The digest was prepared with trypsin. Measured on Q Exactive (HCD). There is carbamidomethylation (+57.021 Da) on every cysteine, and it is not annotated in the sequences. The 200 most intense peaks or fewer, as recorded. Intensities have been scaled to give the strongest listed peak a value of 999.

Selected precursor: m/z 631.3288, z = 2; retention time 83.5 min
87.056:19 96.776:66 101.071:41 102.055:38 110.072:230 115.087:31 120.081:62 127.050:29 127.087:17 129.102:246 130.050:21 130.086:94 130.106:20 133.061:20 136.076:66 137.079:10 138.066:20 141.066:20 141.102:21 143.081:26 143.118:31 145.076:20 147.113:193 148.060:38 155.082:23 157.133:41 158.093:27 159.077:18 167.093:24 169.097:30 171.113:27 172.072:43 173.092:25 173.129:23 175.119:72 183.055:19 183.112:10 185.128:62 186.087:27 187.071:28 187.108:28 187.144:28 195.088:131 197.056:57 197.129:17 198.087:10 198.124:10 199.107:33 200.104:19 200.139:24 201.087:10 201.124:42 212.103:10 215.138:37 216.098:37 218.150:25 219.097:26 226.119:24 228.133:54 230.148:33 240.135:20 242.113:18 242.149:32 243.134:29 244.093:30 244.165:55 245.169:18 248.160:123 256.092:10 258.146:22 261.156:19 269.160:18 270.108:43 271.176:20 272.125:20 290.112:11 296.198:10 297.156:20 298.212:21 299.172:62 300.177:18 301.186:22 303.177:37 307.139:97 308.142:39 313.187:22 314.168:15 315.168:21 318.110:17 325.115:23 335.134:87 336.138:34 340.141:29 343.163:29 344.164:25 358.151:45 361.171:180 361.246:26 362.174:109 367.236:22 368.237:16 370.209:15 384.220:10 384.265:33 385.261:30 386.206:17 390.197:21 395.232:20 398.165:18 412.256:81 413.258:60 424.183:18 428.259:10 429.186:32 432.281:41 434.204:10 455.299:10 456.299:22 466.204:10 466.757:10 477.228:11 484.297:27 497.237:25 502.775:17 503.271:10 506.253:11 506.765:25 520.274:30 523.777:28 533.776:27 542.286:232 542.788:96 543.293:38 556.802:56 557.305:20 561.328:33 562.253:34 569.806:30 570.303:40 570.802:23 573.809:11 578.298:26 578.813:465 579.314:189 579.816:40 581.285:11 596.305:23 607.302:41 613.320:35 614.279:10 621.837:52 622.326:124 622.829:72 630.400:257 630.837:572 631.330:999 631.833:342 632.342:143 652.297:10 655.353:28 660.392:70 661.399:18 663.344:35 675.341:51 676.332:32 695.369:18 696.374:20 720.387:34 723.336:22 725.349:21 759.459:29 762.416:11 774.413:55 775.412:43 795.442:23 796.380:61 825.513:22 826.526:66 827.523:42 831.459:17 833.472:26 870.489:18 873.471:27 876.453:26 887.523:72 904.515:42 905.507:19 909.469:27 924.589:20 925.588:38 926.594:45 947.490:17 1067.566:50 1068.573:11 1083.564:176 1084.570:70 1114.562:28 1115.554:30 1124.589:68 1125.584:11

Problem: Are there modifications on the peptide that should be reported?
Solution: Modifications to report: none.

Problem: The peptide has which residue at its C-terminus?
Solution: Lysine, symbol K.

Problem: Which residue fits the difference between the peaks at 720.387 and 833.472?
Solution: The spacing of 113.085 matches leucine or isoleucine (L/I), whose residue mass is 113.084.

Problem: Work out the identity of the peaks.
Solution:
110.072 → imm. H
129.102 → y1-18
130.086 → y1-17
130.106 → y1-18 isotope
136.076 → imm. Y
137.079 → imm. Y isotope
147.113 → y1
167.093 → a2
195.088 → b2
198.087 → int. GGT-18
200.139 → y2-18
201.124 → y2-17
216.098 → int. GGT
218.150 → y2
298.212 → int. ALL
301.186 → y3-18
340.141 → b3-18
358.151 → b3
429.186 → b4
520.274 → y6
607.302 → y7
622.326 → parent-18^2+
622.829 → parent-18^2+ isotope
631.330 → parent^2+
631.833 → parent^2+ isotope
655.353 → b6
720.387 → y8
833.472 → y9
904.515 → y10
1067.566 → y11
1068.573 → y11 isotope
1115.554 → b12
1124.589 → y12
1125.584 → y12 isotope

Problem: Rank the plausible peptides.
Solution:
1. HGYALLSSGGTAK - very strong

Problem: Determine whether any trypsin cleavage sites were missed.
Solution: No, none.

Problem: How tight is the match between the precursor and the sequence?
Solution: The calculated m/z is 631.3304, so the error is -2.5 ppm.